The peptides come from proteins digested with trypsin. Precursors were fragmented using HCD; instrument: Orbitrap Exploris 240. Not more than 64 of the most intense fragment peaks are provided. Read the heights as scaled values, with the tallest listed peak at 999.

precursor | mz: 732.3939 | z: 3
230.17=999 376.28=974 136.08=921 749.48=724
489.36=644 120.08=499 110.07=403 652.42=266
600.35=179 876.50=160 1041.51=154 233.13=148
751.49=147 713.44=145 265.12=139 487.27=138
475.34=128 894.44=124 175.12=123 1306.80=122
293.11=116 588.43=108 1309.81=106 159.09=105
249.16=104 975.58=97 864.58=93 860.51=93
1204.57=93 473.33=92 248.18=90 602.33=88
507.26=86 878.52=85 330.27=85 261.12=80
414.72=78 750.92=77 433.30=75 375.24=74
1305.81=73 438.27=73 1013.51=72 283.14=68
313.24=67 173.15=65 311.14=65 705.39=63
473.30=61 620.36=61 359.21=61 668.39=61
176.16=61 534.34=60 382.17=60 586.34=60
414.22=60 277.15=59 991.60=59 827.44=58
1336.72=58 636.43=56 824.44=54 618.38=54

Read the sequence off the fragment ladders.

With m/z 732.3939 and charge 3+, the precursor has a neutral mass of 2194.160 Da.

y ions read from the C-terminal end; the starting point is water plus a proton (19.018):
y1 376.28: +357.26 = K(+229.16)
y2 489.36: +113.08 = L/I
y3 652.42: +163.06 = Y
y4 749.48: +97.06 = P
y5 878.52: +129.04 = E
y6 991.60: +113.08 = L/I
Subtract the last y ion from the whole peptide (MH+): 1203.57 = an unread stretch

b-ion ladder, read starting at the N-terminus, from a single proton (1.007):
b2 293.11: +292.10 = possibly E + Y (order not shown)
b? 894.44: +601.33 = an unread stretch
b? 1041.51: +147.07 = F
b? 1204.57: +163.06 = Y

From these steps alone: (292.10 Da)(601.33 Da)FYLEPYLK(tmt). L = Leu or Ile.

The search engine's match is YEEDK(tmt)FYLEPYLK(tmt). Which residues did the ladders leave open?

Gap 292.10 -> YE (292.106)
Gap 601.33 -> EDK(tmt) (601.327)
The peptide's calculated mass is 2194.160 Da.

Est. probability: 99%
Annotation: 120.08 (immonium F), 136.08 (immonium Y), 230.17 (intact tag), 233.13 (PY-28 internal), 249.16 (YL-28 internal), 261.12 (PY internal), 265.12 (a2), 277.15 (YL internal), 283.14 (FY-28 internal), 293.11 (b2), 311.14 (FY internal), 375.24 (y4^2), 376.28 (y1), 489.36 (y2), 602.33 (EDK(tmt) internal), 620.36 (DK(tmt)F internal), 652.42 (y3), 668.39 (K(tmt)FY internal), 749.48 (y4), 860.51 (y5-18), 878.52 (y5), 894.44 (b5), 991.60 (y6), 1013.51 (a6), 1041.51 (b6), 1204.57 (b7)